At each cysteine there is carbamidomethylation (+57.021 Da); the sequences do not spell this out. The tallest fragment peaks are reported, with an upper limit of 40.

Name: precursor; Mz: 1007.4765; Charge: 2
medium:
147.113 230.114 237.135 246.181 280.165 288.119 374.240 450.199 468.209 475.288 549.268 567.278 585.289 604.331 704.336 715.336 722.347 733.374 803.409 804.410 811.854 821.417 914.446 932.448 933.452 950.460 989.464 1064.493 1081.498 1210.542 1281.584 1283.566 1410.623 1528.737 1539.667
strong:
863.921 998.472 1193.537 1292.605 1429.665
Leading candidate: EGTPTVHVEMEAEETQVK
Estimated probability: 99%
Modifications: none
Molecular formula: C84H136N22O33S
Calculated mass: 2012.9361 Da
Precursor error: +1.2 ppm
Explained intensity: 93%
Bond coverage: 15 of 17
From protein: Branched-chain alpha-keto acid dehydrogenase (GPY51_15780, A0A6L9JUI7)
Observed mass: 2012.938 Da
Interpreted peaks: 147.113 -> y1 | 230.114 -> TQ internal | 237.135 -> VH internal | 246.181 -> y2 | 288.119 -> b3 | 374.240 -> y3 | 468.209 -> b5-H2O | 475.288 -> y4 | 567.278 -> b6-H2O | 585.289 -> b6 | 604.331 -> y5 | 704.336 -> b7-H2O | 715.336 -> y12^2 | 722.347 -> b7 | 733.374 -> y6 | 803.409 -> b8-H2O | 804.410 -> y7 | 811.854 -> b15-H2O^2 | 821.417 -> b8 | 863.921 -> y15^2 | 914.446 -> y16^2 | 932.448 -> b9-H2O | 933.452 -> y8 | 950.460 -> b9 | 998.472 -> precursor-H2O^2 | 1064.493 -> y9 | 1081.498 -> b10 | 1193.537 -> y10 | 1210.542 -> b11 | 1281.584 -> b12 | 1292.605 -> y11 | 1410.623 -> b13 | 1429.665 -> y12 | 1528.737 -> y13 | 1539.667 -> b14

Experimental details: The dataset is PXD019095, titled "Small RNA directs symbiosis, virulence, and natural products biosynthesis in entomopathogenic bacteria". Source organism: Photorhabdus laumondii. Enzymatic digestion was performed using trypsin. Instrument used: Q Exactive.